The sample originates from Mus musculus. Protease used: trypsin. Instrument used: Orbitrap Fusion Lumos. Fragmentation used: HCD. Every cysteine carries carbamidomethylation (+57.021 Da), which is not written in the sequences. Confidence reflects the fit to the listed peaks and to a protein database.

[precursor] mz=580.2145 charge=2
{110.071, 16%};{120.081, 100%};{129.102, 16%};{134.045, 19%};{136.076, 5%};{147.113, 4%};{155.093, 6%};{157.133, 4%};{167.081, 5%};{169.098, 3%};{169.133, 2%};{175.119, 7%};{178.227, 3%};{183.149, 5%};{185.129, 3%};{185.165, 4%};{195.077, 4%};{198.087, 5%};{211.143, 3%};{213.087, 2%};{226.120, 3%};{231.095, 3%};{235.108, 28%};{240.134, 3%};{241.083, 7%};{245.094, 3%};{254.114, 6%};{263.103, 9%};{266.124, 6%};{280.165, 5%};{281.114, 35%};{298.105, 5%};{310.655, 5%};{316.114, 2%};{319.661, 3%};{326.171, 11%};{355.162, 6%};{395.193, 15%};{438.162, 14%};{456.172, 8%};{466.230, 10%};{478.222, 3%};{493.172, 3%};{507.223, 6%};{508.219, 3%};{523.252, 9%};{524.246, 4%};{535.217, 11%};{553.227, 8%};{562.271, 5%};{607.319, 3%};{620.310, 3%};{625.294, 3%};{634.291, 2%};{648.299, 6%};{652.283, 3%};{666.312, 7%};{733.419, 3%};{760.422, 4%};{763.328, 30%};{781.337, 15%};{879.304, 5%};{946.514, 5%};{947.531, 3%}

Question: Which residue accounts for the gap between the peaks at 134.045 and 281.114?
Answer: With a residue mass of 147.068, phenylalanine (F) matches the gap of 147.069.

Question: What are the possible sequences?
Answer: EEGAS(+79.97)PLDFD (firm, 99%)

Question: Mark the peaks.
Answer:
120.081 immonium F
134.045 y1
183.149 internal PL-CO
211.143 internal PL
231.095 a2
241.083 b2-H2O
263.103 y2-H2O
281.114 y2
298.105 b3-H2O
316.114 b3
326.171 internal PLD
456.172 b5-H3PO4
493.172 internal S(+79.97)PLD
553.227 b6-H3PO4
666.312 b7-H3PO4
781.337 b8-H3PO4
879.304 b8